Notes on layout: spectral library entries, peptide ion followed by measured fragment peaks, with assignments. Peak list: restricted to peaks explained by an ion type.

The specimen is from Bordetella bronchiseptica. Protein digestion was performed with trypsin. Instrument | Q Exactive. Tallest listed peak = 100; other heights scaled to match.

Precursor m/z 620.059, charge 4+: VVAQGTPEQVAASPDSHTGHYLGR
1239.5815 20% = y11, 1027.5134 23% = y9, 940.4755 16% = y8, 910.4602 17% = b9, 803.4174 53% = y7, 734.8527 22% = y14^2, 702.3710 42% = y6, 699.3315 23% = y13^2
663.8105 19% = y12^2, 611.2966 15% = y11-18^2, 556.3077 18% = b6, 538.3014 21% = b6-18, 514.2581 19% = y9^2, 508.2906 26% = y4, 355.1613 64% = internal PEQ, 345.2242 15% = y3
300.1190 15% = internal SPD, 299.1721 77% = internal VAQ, 232.1398 26% = y2, 199.1444 67% = b2, 175.1193 51% = y1, 171.1494 100% = a2, 136.0760 77% = Y immonium, 110.0718 55% = H immonium
102.0557 26% = E immonium, 101.0715 86% = Q immonium
Confidence in the match: 0.99

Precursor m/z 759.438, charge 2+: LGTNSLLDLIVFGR
1404.7808 8% = y13, 1246.7206 22% = y11, 1229.6864 5% = y11-17, 1132.6768 37% = y10, 1045.6396 51% = y9, 932.5573 100% = y8, 819.4736 92% = y7, 704.4456 65% = y6
591.3633 33% = y5, 568.3082 8% = b6-18, 478.2775 44% = y4, 473.2367 10% = b5, 455.2844 5% = internal LLDL, 455.2261 15% = b5-18, 386.2016 6% = b4, 379.2092 42% = y3
368.1929 12% = b4-18, 362.1817 11% = y3-17, 360.1523 7% = internal GTNS, 342.2026 16% = internal LLD, 315.1666 10% = internal NSL, 303.1306 9% = internal TNS, 297.1543 6% = internal NSL-18, 285.1196 11% = internal TNS-18
273.1189 5% = internal GTN, 272.1603 10% = b3, 255.1078 9% = internal GTN-18, 254.1502 7% = b3-18, 232.1406 30% = y2, 229.1183 7% = internal LD, 227.1757 6% = internal LL, 216.0976 16% = internal TN
202.0820 11% = internal NS, 201.1241 7% = internal SL, 198.0877 6% = internal TN-18, 184.0719 6% = internal NS-18, 183.1125 8% = internal SL-18, 175.1191 20% = y1, 171.1130 25% = b2, 159.0766 9% = internal GT
158.0926 9% = y1-17, 143.1181 11% = a2, 120.0812 17% = F immonium
Confidence in the match: 0.99

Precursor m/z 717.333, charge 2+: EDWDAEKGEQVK
1003.5159 16% = y9, 888.4834 13% = y8, 817.4370 10% = y7, 688.3994 14% = y6, 595.2966 7% = y10^2, 560.3048 29% = y5, 528.1761 12% = b4-18, 443.2262 7% = internal KGEQ
374.2412 10% = y3, 315.1299 8% = internal GEQ, 246.1809 12% = y2, 245.0774 13% = b2, 227.0665 13% = b2-18, 159.0918 100% = W immonium, 147.1131 49% = y1, 130.0869 26% = y1-17
129.1025 59% = y1-18, 102.0557 8% = a1, 101.0717 14% = Q immonium
Confidence in the match: 0.99